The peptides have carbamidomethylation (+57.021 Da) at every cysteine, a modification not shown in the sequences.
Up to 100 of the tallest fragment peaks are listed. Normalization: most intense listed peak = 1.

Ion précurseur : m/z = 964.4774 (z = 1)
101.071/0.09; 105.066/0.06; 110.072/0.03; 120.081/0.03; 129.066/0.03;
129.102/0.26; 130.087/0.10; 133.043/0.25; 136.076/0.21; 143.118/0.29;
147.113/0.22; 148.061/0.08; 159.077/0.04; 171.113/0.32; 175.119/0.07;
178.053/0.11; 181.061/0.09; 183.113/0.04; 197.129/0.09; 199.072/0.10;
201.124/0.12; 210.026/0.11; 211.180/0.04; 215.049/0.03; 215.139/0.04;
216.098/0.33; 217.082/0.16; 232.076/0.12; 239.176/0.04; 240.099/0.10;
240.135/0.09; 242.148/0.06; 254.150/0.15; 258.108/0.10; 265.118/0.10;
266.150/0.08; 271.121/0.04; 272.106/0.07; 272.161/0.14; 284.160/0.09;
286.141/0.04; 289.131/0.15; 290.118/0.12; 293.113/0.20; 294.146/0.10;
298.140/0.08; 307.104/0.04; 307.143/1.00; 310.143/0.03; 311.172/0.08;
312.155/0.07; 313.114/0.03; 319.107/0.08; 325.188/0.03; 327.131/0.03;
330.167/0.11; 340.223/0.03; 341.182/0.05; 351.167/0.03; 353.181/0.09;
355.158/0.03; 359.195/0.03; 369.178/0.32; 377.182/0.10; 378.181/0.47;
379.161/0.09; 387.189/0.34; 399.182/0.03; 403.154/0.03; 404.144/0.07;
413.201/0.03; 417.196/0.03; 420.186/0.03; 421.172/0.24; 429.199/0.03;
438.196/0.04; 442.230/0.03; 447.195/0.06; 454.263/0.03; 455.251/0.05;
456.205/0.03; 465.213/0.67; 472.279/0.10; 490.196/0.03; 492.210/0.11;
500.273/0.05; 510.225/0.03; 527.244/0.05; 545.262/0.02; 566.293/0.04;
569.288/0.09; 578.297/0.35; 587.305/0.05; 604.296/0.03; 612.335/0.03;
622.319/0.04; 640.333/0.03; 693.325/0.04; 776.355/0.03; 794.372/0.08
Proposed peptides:
1. GLTDLSACK, 99%
Modifications: only the fixed ones
Formula: C39H69N11O15S
Calculated mass: 963.4695 Da
Bonds covered: 7 of 8
Protein: Nucleolar protein 56 (Nop56, Q9D6Z1)
Neutral mass: 963.470 Da
Peak annotations: 147.113 is y1, 307.143 is y2, 378.181 is y3, 465.213 is y4, 578.297 is y5, 693.325 is y6, 794.372 is y7, 171.113 is b2, 272.161 is b3, 387.189 is b4, 500.273 is b5, 587.305 is b6, 129.102 is y1-H2O, 289.131 is y2-H2O, 776.355 is y7-H2O, 369.178 is b4-H2O, 569.288 is b6-H2O, 640.333 is b7-H2O, 143.118 is a2, 359.195 is a4, 472.279 is a5, 159.077 is SA internal, 183.113 is LS-H2O internal, 197.129 is LT-H2O internal, 199.072 is TD-H2O internal, 201.124 is LS internal, 215.139 is LT internal, 217.082 is TD internal, 232.076 is AC internal, 312.155 is LTD-H2O internal, 319.107 is SAC internal, 330.167 is LTD internal, 417.196 is TDLS internal, 133.043 is imm. C(cam)

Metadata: Organism of origin: Mus musculus. Splenic dendritic cells (Flt3-L expanded) lysed; reduced (TCEP), alkylated (iodoacetamide), digested with Lys-C, trypsin and Glu-C; C18 desalted. Easy nLC 1000, 120 min gradient, Q Exactive HF positive DDA top15 HCD; technical duplicates. Digest: trypsin. Run on Q Exactive HF.